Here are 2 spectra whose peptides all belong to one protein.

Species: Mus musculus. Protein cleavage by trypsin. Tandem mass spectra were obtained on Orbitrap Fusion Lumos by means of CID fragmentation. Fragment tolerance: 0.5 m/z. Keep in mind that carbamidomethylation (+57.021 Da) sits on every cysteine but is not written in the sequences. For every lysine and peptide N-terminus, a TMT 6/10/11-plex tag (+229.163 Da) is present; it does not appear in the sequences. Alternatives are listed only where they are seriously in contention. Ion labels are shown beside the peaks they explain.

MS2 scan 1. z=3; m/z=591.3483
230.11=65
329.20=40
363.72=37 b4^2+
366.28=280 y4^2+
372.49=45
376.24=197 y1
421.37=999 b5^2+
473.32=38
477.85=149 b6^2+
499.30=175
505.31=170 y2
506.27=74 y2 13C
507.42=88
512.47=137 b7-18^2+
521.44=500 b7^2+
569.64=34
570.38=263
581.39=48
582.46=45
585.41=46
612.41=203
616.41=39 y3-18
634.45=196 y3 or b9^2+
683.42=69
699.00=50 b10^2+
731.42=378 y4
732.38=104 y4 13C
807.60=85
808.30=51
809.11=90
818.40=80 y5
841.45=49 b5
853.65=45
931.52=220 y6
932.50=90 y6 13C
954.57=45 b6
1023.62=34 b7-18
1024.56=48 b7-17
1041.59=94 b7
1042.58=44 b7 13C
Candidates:
- RNLLDLSPEEK - 99%

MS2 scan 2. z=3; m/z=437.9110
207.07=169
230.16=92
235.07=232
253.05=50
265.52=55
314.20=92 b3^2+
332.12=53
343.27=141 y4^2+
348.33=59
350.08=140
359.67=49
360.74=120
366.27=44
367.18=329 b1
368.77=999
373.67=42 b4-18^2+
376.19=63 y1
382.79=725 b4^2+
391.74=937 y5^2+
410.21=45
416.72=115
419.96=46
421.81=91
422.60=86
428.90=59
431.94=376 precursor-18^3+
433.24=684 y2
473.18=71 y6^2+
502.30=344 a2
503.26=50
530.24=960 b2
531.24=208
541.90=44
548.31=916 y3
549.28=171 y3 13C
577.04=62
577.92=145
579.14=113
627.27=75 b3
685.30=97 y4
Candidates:
- HYPHDGK - 99%

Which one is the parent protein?
5,6-dihydroxyindole-2-carboxylic acid oxidase (Tyrp1, P07147).

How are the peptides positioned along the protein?
HYPHDGK (78-84), RNLLDLSPEEK (131-141).

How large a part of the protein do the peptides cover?
Of the 537 residues in the protein, the peptides cover 18, or 3%.